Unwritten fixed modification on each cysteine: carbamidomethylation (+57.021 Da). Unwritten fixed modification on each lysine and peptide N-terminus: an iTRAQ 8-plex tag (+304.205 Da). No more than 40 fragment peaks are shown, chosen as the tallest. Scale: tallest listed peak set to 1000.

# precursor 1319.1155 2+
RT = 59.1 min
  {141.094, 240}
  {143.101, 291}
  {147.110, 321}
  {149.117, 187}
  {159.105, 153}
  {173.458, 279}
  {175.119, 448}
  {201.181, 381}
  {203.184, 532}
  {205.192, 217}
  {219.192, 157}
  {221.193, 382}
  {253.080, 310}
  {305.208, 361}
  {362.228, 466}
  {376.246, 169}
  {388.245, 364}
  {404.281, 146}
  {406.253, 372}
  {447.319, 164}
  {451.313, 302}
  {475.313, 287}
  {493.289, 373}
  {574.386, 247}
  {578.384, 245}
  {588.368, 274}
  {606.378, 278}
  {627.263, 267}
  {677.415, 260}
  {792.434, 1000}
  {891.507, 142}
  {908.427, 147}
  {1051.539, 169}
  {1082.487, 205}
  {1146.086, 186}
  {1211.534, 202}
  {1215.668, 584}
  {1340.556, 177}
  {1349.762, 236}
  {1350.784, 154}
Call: TSLADVCFVEEQNNVYCER (near certain)
PTMs: only the fixed ones; Elemental formula: C104[13C]7H173N30[15N]O39S2; Matched intensity: 38%; Backbone bonds with an ion: 12 of 18; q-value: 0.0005; Neutral mass: 2636.216 Da
Fragment annotation: y1 at 175.119, b1 at 406.253, b2 at 493.289, a3 at 578.384, b3-H2O at 588.368, b3 at 606.378, y4 at 627.263, b4 at 677.415, b5 at 792.434, b6 at 891.507, b7 at 1051.539, y8 at 1082.487, y9 at 1211.534, y10 at 1340.556

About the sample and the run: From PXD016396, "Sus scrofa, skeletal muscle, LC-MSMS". Source organism: Sus scrofa domesticus. Recorded for this sample: run type: fraction series; strain: Duroc x Landrace x Large White crossbred; material: longissimus dorsi skeletal muscle; multiplexed diets: control (1.31% lysine), lysine deficiency (0.83% lysine), lysine rescue, pooled reference; fraction: 10. Protease: trypsin. Recorded with HCD fragmentation (instrument: Orbitrap Fusion).